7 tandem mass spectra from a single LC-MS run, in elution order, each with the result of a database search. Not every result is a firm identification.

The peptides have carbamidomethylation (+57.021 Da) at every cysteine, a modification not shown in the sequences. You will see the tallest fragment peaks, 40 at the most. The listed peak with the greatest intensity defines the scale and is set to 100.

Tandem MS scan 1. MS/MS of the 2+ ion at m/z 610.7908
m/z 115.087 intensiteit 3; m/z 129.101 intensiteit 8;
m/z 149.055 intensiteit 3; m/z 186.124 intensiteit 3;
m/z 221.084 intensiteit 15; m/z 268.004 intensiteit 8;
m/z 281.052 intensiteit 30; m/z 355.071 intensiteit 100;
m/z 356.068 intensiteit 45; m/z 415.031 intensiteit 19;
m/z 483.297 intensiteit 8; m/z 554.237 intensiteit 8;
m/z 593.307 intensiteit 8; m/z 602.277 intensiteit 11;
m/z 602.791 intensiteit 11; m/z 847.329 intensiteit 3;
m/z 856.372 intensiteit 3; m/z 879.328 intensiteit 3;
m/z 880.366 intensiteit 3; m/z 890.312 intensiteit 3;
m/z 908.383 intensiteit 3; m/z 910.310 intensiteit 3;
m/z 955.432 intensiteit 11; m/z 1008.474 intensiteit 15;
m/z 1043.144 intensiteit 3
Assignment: no reliable match

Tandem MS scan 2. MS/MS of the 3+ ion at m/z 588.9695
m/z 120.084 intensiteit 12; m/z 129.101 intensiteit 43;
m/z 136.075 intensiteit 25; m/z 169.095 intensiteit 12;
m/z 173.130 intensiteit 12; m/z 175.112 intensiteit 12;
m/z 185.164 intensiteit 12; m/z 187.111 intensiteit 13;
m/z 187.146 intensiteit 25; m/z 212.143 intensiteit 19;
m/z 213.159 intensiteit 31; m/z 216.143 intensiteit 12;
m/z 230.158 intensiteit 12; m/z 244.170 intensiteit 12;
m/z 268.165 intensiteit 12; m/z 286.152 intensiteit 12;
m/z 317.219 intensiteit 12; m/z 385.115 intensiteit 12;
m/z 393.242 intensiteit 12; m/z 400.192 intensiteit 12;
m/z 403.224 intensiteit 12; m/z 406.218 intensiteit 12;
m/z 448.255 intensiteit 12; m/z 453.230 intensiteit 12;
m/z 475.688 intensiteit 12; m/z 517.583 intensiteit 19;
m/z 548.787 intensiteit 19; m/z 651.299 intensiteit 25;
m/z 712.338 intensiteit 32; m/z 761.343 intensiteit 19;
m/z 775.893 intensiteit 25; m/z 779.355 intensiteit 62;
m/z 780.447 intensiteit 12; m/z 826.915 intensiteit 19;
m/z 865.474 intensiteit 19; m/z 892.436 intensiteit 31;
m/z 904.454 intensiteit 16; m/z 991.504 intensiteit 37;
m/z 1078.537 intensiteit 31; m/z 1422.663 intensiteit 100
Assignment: ITKPSDMQEFRDGIK
How sure: about even, 50%
Marked peaks:
120.08: imm(F)
129.10: y(1)-H2O
187.15: a(2)
317.22: y(3)
775.89: y(13)++
1422.66: y(12)

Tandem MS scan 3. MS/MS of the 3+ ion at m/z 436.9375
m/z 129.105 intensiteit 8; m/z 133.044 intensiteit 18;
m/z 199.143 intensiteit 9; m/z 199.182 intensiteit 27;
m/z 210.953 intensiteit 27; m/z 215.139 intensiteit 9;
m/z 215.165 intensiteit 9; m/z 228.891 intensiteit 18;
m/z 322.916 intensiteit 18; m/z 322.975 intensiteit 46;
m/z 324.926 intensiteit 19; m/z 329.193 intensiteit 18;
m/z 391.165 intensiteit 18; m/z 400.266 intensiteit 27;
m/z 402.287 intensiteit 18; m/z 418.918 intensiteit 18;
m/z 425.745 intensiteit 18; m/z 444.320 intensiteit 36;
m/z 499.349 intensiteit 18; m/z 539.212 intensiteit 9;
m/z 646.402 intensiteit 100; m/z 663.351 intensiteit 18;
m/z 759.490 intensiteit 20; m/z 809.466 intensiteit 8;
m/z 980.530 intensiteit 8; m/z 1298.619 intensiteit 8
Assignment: no reliable match

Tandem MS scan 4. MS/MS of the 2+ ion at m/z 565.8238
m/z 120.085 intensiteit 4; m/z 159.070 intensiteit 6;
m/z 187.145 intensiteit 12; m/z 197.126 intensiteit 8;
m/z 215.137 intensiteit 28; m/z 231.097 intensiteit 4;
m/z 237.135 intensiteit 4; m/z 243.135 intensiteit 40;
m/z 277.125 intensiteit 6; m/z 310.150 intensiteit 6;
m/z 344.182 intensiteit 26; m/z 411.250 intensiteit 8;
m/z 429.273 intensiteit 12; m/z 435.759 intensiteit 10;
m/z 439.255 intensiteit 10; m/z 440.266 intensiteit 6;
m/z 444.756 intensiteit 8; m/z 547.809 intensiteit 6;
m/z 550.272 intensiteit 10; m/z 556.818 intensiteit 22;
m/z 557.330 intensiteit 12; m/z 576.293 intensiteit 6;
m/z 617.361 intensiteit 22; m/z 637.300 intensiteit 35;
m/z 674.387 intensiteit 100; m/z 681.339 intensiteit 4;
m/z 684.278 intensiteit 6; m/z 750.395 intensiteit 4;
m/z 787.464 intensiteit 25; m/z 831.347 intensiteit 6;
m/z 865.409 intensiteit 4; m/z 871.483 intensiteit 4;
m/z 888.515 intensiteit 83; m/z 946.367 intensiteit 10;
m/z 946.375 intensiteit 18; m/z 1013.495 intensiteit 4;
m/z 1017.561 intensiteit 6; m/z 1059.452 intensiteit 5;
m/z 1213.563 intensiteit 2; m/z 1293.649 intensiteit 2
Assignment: ELTIKEIER
How sure: about even, 40%
Marked peaks:
215.14: a(2)
243.14: b(2)
344.18: b(3)
435.76: y(7)-H2O++
439.26: b(4)-H2O
444.76: y(7)++
556.82: p-H2O++
674.39: y(5)
787.46: y(6)
871.48: y(7)-NH3
888.52: y(7)

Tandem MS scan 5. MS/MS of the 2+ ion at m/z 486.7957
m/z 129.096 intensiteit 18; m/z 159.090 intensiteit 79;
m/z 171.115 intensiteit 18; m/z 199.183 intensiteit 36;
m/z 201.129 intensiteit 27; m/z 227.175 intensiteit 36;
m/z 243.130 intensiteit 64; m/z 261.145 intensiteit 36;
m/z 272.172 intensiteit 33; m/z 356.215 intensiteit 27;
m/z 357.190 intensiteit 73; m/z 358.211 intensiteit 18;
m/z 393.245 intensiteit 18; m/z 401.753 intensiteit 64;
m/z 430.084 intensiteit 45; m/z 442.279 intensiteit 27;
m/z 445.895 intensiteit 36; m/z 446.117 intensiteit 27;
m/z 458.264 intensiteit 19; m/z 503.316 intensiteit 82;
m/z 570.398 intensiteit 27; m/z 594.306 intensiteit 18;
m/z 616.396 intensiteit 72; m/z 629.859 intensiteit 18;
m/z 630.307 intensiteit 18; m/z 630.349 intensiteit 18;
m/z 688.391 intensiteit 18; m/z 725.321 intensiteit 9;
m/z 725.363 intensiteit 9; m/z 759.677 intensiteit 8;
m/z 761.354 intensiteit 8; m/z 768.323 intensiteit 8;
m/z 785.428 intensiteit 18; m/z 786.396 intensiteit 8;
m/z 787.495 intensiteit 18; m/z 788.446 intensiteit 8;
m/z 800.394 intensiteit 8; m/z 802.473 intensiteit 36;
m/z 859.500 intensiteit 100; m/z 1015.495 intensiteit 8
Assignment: LGWIGTVVK
How sure: less likely, 30%
Marked peaks:
159.09: imm(W)
171.12: b(2)
357.19: b(3)
401.75: y(7)++
503.32: y(5)
616.40: y(6)
802.47: y(7)
859.50: y(8)

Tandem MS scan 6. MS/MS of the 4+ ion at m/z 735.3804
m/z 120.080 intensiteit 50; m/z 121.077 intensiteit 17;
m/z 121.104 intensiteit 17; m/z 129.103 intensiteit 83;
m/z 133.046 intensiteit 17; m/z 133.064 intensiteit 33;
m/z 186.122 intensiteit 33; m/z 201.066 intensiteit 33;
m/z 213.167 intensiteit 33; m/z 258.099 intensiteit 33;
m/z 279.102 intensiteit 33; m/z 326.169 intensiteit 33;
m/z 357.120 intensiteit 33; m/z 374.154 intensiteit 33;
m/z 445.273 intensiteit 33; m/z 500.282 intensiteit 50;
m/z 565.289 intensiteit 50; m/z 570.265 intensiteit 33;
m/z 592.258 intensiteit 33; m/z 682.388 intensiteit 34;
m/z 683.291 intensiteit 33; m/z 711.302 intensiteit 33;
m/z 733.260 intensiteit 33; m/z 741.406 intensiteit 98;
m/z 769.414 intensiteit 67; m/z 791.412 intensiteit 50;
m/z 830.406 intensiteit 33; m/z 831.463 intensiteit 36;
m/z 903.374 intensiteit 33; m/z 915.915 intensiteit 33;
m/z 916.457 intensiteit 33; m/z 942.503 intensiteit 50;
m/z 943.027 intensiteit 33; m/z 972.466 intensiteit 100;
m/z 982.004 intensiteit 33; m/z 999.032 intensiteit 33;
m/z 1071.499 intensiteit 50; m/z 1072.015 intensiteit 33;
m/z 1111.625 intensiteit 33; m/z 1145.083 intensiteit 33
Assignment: MNQLTEPQIMAINKELSDISVEGHLK
How sure: about even, 60%
Marked peaks:
129.10: y(1)-H2O
357.12: b(3)-NH3
374.15: b(3)
570.27: b(5)-H2O
682.39: y(6)
741.41: y(20)+++
769.41: y(7)
942.50: y(17)++
999.03: y(18)++

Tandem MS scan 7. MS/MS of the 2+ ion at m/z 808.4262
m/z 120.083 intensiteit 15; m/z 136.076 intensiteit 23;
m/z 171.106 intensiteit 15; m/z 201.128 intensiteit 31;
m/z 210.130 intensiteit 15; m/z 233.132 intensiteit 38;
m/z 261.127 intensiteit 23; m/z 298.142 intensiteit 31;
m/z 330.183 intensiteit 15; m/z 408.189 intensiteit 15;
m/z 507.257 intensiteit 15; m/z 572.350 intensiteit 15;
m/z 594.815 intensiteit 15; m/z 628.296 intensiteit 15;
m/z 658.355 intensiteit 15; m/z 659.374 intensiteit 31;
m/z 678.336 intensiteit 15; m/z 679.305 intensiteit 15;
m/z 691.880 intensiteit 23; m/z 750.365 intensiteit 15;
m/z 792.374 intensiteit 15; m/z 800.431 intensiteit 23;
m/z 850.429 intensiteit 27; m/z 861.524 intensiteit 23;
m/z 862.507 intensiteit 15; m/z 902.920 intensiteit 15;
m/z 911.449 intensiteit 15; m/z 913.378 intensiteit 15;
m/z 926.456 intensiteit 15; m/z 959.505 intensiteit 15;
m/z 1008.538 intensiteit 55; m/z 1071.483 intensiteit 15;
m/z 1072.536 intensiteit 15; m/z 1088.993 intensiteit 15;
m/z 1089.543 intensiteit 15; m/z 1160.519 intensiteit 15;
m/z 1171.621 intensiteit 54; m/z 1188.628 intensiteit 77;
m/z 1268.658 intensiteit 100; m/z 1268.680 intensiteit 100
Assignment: FSIPYFTTSGIQVR
How sure: highly likely, 85%
Molecular formula: C76H114N18O21
Calculated monoisotopic mass: 1614.8406 Da
Order not shown by the fragments: F1-I3, F6-T8, G10-R14
Marked peaks:
120.08: imm(F)
136.08: imm(Y)
330.18: b(3)-H2O
408.19: int(PYF)
572.35: y(5)
659.37: y(6)
1008.54: y(9)
1171.62: y(10)
1268.66: y(11)

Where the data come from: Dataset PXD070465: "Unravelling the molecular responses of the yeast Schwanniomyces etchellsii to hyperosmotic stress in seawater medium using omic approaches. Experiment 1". Cells lysed, protein cleaned on 1D SDS-PAGE gel, trypsin digestion; nanoLC C18, 45 min gradient, TripleTOF 6600plus in SWATH mode, spectral library from gel slices. Sample details: organism: Schwanniomyces etchellsii; strain: CECT 11406; material: yeast cells. The proteins had been digested by trypsin. Instrument = TripleTOF 6600+.